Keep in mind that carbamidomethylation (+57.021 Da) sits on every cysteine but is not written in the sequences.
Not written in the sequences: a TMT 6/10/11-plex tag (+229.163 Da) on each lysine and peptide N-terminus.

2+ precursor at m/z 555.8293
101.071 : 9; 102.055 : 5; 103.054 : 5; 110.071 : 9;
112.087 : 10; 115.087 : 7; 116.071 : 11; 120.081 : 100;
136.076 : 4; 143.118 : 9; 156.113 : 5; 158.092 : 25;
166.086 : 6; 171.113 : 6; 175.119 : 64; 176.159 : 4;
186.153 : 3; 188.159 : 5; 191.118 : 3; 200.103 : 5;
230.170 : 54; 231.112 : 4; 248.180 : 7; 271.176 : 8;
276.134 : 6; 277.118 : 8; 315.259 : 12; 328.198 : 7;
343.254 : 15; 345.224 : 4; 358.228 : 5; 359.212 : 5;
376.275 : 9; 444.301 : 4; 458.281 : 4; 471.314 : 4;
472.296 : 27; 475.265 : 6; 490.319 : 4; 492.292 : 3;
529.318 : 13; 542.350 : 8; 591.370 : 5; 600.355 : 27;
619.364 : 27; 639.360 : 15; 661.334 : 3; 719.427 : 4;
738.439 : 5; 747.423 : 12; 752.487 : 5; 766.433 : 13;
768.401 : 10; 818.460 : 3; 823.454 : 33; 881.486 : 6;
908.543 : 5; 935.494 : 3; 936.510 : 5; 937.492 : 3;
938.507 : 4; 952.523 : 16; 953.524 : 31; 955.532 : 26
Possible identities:
#1 LEFFGLR 99%
Formula: C51[13C]4H84N11[15N]O12
Monoisotopic mass: 1109.6436 Da
Error: +0.4 ppm
Explained intensity: 61%
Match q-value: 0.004
Protein match: Protein disulfide-isomerase (P4HB, I3J5M6)
Residues: 300-306
Taxon: Oreochromis niloticus
Residues the ladder does not order: none
Explained peaks: 120.08 -> F immonium | 175.12 -> y1 | 230.17 -> tag ion | 823.45 -> b5 | 472.30 -> b2 | 619.36 -> b3 | 158.09 -> y1-NH3 | 343.25 -> b1 | 639.36 -> y5 | 766.43 -> b4 | 315.26 -> a1 | 768.40 -> y6 | 112.09 -> R-NH3 immonium | 143.12 -> internal GL-CO | 277.12 -> internal EF | 271.18 -> y2-NH3 | 328.20 -> y3-NH3 | 171.11 -> internal GL | 475.27 -> y4-NH3 | 738.44 -> a4 | 102.06 -> E immonium | 591.37 -> a3 | 444.30 -> a2 | 345.22 -> y3 | 492.29 -> y4

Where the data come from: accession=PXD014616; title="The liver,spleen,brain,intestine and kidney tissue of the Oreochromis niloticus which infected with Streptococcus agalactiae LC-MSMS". The sample is from Oreochromis niloticus niloticus. Experimental condition: fraction: 10. Enzyme: trypsin. Mass spectrometer Q Exactive, fragmentation HCD.